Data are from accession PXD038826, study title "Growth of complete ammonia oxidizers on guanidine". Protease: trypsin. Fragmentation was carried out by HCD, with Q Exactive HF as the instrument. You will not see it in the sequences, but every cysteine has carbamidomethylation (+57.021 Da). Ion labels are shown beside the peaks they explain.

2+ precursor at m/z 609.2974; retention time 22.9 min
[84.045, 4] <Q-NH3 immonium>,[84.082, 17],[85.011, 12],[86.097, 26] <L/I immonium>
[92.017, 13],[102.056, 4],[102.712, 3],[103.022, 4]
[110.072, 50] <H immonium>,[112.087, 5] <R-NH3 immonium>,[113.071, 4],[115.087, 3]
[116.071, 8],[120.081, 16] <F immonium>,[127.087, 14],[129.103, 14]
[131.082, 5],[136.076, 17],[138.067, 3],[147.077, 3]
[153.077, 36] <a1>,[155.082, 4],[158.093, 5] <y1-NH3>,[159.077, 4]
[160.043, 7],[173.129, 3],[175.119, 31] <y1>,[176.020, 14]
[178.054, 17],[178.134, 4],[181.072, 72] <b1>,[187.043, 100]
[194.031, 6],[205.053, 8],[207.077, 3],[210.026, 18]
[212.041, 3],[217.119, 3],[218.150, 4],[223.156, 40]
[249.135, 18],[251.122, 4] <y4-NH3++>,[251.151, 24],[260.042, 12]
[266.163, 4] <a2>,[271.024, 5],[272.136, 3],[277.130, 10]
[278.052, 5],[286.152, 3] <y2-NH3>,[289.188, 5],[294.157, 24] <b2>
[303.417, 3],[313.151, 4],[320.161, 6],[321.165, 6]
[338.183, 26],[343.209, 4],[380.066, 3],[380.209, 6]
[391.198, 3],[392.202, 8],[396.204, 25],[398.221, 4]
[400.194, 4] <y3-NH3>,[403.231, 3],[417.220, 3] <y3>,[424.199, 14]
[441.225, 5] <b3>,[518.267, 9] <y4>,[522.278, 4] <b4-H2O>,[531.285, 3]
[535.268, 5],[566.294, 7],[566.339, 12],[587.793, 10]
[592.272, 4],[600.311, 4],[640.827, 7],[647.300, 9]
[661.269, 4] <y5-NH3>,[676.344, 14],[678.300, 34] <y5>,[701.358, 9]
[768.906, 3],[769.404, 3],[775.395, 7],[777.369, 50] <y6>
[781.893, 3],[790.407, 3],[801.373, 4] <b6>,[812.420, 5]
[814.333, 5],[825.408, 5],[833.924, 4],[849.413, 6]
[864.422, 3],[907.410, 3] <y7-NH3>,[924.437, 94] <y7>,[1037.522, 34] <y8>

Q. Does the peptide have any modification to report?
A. Yes, record carbamylation on the N-terminus.

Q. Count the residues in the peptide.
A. The peptide is 9 residues long.

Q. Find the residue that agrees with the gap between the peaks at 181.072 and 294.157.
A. Gap 113.085: leucine or isoleucine (L/I), residue mass 113.084.

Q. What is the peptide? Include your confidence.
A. (+43.01)-HIFVCTNQR
Estimated confidence: 85%
Other contenders: none

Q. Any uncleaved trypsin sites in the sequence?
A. Zero missed sites.

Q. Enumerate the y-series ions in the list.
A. y1, y3, y4, y5, y6, y7 and y8.

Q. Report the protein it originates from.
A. Ferredoxin, 2Fe-2S (NITINOP_3223, A0A0S4KUW2), residues 7 to 15.